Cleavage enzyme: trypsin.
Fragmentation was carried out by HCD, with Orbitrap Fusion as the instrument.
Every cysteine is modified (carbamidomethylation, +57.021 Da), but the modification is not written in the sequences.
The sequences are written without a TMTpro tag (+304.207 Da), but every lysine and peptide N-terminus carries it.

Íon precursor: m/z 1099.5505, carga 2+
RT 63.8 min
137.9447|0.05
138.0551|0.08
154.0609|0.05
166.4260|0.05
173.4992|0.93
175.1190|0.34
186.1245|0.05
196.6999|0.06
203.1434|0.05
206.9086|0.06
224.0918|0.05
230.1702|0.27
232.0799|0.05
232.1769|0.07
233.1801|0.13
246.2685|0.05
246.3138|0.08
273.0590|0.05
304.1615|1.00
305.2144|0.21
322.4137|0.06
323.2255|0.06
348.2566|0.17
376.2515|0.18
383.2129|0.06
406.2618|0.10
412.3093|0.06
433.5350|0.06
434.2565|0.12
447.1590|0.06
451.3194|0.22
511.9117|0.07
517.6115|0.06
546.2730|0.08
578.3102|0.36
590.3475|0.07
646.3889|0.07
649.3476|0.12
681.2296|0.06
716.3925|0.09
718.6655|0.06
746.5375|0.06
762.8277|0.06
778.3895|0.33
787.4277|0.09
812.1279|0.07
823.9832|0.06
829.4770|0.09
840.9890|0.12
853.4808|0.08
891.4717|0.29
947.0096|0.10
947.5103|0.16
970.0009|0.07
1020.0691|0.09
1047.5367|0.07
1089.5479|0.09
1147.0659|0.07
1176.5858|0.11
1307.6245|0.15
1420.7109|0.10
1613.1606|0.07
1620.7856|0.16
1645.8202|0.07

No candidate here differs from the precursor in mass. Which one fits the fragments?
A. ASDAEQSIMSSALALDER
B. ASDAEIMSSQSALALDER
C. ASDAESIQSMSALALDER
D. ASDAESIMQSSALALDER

B, namely ASDAEIMSSQSALALDER. In terms of matched b and y ions, the counts are 10 for A, 14 for B, 10 for C and 11 for D.

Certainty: very high, 99%
What each peak is: 304.1615 y2 | 578.3102 b3 | 175.1190 y1 | 778.3895 b5 | 891.4717 b6 | 305.2144 whole tag | 376.2515 b1 | 348.2566 a1 | 1620.7856 y15 | 1307.6245 y12 | 649.3476 b4 | 1176.5858 y11 | 1420.7109 y13 | 787.4277 y7 | 1089.5479 y10 | 716.3925 y6